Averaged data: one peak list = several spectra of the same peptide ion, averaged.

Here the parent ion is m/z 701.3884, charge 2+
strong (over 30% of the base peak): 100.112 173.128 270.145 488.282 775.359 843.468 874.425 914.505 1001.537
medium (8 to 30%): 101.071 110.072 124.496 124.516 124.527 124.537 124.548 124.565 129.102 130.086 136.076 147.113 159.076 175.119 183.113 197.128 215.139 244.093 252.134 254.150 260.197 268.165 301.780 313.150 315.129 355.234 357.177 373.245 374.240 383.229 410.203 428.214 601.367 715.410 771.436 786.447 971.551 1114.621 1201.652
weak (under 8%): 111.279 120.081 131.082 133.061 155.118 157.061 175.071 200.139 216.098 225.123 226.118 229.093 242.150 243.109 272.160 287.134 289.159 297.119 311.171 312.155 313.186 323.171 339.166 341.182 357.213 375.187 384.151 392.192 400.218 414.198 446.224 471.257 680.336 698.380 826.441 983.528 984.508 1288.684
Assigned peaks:
y1 +K 147.113
y2 +I 260.197
y3 +N 374.240
y5 +IN 601.367
y6 +N 715.410
y7 +A 786.447
y8 +G 843.468
y10 +SA 1001.537
y11 +L 1114.621
y12 +S 1201.652
y13 +S 1288.684
y1-H2O 129.102
y1-NH3 130.086
y3-NH3 357.213
y4-NH3 471.257
y6-NH3 698.380
y8-NH3 826.441
y10-H2O 983.528
y10-NH3 984.508
b2-H2O 183.113
b3-H2O 270.145
b4-H2O 383.229
a2 173.128
int(SA-CO) 131.082
int(SS-H2O) 157.061
int(SA) 159.076
int(SS) 175.071
int(SAG) 216.098
int(NN) 229.093
int(GAN) 243.109
int(LSA-H2O) 254.150
int(LSA) 272.160
int(SAGA) 287.134
int(SSLS) 375.187
Suggested sequence: ISSLSAGANINNIK
Probability correct: 99%
Formula: C59H104N18O21
Calculated mass: 1400.7623 Da
Organism: Escherichia coli

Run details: In terms of species, the sample is from Escherichia coli. The fragments were produced by HCD.